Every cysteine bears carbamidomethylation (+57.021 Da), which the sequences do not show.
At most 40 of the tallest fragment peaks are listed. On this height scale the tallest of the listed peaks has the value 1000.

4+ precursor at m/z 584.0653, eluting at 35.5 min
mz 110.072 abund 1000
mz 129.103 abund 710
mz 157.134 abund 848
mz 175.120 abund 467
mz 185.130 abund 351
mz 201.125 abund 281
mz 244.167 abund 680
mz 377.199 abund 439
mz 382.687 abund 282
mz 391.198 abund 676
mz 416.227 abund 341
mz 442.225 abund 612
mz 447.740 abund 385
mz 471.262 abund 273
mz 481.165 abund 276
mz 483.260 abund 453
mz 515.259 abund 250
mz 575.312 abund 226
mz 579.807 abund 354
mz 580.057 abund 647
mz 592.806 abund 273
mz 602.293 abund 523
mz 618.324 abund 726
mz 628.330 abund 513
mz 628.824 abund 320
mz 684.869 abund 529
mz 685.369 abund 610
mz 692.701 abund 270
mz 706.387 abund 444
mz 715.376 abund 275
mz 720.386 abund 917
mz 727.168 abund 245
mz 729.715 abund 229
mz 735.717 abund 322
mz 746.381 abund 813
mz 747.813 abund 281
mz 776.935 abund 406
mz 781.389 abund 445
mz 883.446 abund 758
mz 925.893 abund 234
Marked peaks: 110.072 = imm H | 157.134 = int(LA-CO) | 175.120 = y1+ | 185.130 = int(LA) | 201.125 = int(SI) | 382.687 = b7-NH3++ | 391.198 = b7++ | 442.225 = y7++ | 447.740 = b8++ | 483.260 = b9++ | 575.312 = b11++ | 579.807 = precursor-NH3++++ | 580.057 = precursor-NH3++++ iso1 | 592.806 = y10++ | 618.324 = y5+ | 628.330 = y11++ | 684.869 = y12++ | 685.369 = y12++ iso1 | 692.701 = y19+++ | 720.386 = y13++ | 735.717 = y20+++ | 746.381 = y6+ | 776.935 = y14++ | 781.389 = b7+ | 883.446 = y7+
Assignment: KEVEASHLALATSIHQSQLDR (99%)
Modifications: none
Source protein: TNF receptor-associated factor 1 (TRAF1, Q13077)
Location: 206-226
Taxon: Homo sapiens
Stretches of unproven order: V3-H7, T12-I14, S17-D20

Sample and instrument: This one is from Homo sapiens. Ion dissociation was performed by HCD.